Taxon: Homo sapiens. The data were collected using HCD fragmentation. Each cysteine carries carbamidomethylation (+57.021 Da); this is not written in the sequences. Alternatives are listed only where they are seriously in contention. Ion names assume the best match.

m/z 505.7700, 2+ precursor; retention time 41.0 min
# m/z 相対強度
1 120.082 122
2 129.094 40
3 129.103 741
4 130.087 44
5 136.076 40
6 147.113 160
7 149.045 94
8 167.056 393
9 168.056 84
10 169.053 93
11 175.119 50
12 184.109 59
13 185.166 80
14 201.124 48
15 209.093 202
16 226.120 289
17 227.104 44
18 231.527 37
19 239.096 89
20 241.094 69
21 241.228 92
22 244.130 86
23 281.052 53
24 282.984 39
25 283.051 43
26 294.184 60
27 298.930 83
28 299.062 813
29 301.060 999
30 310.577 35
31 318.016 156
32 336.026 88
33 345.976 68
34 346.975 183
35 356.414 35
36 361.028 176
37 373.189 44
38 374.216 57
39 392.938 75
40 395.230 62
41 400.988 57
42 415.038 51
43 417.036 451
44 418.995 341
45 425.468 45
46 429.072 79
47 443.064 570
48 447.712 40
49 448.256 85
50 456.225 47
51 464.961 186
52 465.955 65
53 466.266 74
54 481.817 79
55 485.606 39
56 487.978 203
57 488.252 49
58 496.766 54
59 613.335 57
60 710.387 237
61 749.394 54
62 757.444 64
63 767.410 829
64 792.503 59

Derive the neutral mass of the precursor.
1009.525 Da, where the mass equals 2 times (m/z − 1.00728).

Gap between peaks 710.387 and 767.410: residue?
The interval measures 57.023 and matches glycine (G), residue mass 57.021.

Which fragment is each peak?
147.113 -> y1+, 294.184 -> y2+, 395.230 -> y3+, 466.266 -> y4+, 613.335 -> y5+, 710.387 -> y6+, 767.410 -> y7+, 448.256 -> y8++, 244.130 -> b2+, 129.103 -> y1-H2O+, 130.087 -> y1-NH3+, 749.394 -> y7-H2O+, 226.120 -> b2-H2O+, 227.104 -> b2-NH3+, 496.766 -> p-H2O++, 373.189 -> internal GPFA, 120.082 -> immonium F

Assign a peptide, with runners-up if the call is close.
#1 DKGPFATFK (confidence 99%)

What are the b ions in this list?
b2.

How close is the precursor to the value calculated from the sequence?
Theoretical m/z = 505.7689, thus error = +2.1 ppm.

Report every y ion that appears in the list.
y1, y2, y3, y4, y5, y6, y7 and y8.

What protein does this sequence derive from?
WD repeat-containing protein 82 (WDR82, Q6UXN9), residues 180 to 188.